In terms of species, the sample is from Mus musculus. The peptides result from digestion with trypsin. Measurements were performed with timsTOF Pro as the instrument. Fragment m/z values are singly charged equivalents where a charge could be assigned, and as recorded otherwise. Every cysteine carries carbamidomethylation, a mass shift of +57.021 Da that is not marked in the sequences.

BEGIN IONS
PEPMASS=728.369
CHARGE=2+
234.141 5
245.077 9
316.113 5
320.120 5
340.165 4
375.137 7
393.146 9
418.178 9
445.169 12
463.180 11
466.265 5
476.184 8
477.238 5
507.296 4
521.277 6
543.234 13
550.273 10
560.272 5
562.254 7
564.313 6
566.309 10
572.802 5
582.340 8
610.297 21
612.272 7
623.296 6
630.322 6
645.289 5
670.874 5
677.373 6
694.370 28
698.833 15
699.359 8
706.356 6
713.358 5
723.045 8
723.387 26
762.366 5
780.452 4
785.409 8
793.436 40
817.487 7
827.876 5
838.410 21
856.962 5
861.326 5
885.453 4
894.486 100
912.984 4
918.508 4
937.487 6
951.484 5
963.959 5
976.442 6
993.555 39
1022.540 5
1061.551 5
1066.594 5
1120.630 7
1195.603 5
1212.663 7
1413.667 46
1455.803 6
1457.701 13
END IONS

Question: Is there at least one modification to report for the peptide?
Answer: None.

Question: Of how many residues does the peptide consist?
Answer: The peptide is 12 residues long.

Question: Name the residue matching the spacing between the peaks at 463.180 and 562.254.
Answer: The residue mass of valine (V) is 99.068, which matches the gap of 99.074.

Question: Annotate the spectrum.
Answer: b2 = 245.077, b4-H2O = 445.169, b4 = 463.180, b5 = 562.254, y4 = 566.309, b6-H2O = 645.289, y5 = 694.370, b7 = 762.366, y6 = 793.436, y7 = 894.486, y8 = 993.555

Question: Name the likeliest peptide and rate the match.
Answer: EDFAVTVQPFFR (confident)